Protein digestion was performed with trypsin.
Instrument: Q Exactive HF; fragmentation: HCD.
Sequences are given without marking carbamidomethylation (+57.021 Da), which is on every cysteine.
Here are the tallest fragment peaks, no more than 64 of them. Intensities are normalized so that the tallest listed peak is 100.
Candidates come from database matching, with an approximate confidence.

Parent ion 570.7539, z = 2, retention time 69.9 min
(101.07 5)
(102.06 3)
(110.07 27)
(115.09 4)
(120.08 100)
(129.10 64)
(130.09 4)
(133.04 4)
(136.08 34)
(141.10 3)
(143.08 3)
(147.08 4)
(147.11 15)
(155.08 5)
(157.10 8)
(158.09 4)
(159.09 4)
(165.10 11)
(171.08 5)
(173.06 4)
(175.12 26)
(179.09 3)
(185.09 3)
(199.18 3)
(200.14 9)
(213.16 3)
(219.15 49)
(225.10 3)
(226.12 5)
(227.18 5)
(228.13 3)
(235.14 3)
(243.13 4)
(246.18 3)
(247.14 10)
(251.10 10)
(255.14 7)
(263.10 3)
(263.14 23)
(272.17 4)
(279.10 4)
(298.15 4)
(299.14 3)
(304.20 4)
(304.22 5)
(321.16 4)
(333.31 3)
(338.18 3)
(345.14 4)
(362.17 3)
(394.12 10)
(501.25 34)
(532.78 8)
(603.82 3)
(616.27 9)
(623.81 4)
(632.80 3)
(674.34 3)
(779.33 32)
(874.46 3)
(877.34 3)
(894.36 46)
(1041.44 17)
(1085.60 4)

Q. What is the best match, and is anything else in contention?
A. VFDYDYYR (99%)

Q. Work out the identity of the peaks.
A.
120.08	imm. F
136.08	imm. Y
158.09	y1-NH3
175.12	y1
219.15	a2
247.14	b2
251.10	internal DY-CO
263.10	internal FD
279.10	internal DY
321.16	y2-NH3
338.18	y2
362.17	b3
394.12	internal DYD
501.25	y3
616.27	y4
779.33	y5
877.34	y6-NH3
894.36	y6
1041.44	y7

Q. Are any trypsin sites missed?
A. Missed sites: 0.

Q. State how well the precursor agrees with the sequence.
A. The deviation from the calculated m/z of 570.7535 is +0.8 ppm.